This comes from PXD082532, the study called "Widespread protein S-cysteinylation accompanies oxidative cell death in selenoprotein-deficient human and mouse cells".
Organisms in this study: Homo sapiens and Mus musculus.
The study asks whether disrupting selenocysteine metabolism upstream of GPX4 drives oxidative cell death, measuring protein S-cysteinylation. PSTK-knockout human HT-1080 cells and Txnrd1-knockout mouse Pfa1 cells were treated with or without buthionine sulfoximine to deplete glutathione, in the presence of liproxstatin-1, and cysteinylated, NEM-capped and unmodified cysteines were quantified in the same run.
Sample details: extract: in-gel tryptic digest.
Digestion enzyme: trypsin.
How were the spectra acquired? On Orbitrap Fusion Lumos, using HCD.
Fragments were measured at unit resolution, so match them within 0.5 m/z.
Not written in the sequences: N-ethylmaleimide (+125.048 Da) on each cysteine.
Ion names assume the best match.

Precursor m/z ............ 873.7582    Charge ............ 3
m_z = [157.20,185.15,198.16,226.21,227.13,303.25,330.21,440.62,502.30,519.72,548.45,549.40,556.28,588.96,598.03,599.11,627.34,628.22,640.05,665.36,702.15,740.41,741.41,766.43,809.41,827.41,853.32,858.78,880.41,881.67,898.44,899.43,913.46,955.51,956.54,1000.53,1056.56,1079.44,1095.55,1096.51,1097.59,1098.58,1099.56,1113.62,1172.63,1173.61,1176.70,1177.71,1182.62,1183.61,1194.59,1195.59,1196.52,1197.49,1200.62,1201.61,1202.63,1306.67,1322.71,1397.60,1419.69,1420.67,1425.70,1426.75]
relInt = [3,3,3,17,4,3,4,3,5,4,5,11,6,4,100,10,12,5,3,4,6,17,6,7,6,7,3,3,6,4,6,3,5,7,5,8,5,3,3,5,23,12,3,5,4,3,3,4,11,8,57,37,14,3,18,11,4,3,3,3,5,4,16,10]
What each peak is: 303.25 -> y(2)+, 502.30 -> y(4)+, 665.36 -> y(5)+, 766.43 -> y(6)+, 913.46 -> y(7)+, 1000.53 -> y(8)+, 1097.59 -> y(9)+, 549.40 -> y(9)++, 1194.59 -> y(10)+, 598.03 -> y(10)++, 1322.71 -> y(11)+, 1419.69 -> y(12)+, 556.28 -> b(5)+, 627.34 -> b(6)+, 740.41 -> b(7)+, 827.41 -> b(8)+, 898.44 -> b(9)+, 955.51 -> b(10)+, 1056.56 -> b(11)+, 1113.62 -> b(12)+, 1200.62 -> b(13)+, 1425.70 -> b(15)+, 157.20 -> y(1)-H2O+, 1176.70 -> y(10)-H2O+, 809.41 -> b(8)-H2O+, 880.41 -> b(9)-H2O+, 1182.62 -> b(13)-H2O+, 628.22 -> b(6)+ isotope, 741.41 -> b(7)+ isotope, 899.43 -> b(9)+ isotope, 956.54 -> b(10)+ isotope, 1098.58 -> y(9)+ isotope, 1183.61 -> b(13)-H2O+ isotope, 1195.59 -> y(10)+ isotope, 1201.61 -> b(13)+ isotope, 1420.67 -> y(12)+ isotope, 1426.75 -> b(15)+ isotope
Potential peptides:
1. LGHPEALSAGTGSPQPPSFTYAQQR with a sodium ion in place of a proton (+21.982 Da) (unlocalised) (prob. 90%)
From protein: Zyxin (ZYX, Q15942)
Position in protein: 296-320
Taxon: Homo sapiens